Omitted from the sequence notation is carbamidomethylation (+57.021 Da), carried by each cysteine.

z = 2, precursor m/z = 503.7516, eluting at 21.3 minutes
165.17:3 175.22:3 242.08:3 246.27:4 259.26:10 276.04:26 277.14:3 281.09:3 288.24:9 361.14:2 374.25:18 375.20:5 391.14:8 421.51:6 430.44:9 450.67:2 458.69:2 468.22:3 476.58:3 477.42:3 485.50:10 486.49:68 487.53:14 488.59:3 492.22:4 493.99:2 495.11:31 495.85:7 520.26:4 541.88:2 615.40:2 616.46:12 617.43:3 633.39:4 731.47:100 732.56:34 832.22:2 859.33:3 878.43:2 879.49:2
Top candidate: FQDEIQAR
Posterior probability: 0.99
Mods: none
Elemental formula: C43H67N13O15
Error: +0.7 ppm
Share of listed intensity explained: 62%
Bond coverage: 7 of 7
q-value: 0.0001
Observed mass: 1005.489 Da
Order taken from the database: none
Annotation:
ion	m/z
y1	175.22
y2	246.27
b2-NH3	259.26
b2	276.04
b3-NH3 or y3	374.25
b3	391.14
y7(2+)	430.44
precursor-H2O(2+)	495.11
b4	520.26
b5-H2O	615.40
y5	616.46
y5+i	617.43
b5	633.39
y6	731.47
y6+i	732.56

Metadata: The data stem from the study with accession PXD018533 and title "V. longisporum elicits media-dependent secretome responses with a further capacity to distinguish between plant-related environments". In terms of species, the sample is from Verticillium longisporum. The sample: strain: Vl43; material: culture supernatant (exoproteome); medium: simulated xylem medium; time: 4 days in test medium after 4 days pre-culture. Cleaved with trypsin. Recorded with CID fragmentation (instrument: LTQ Orbitrap Velos). MS2 resolution: low (0.5 m/z tolerance).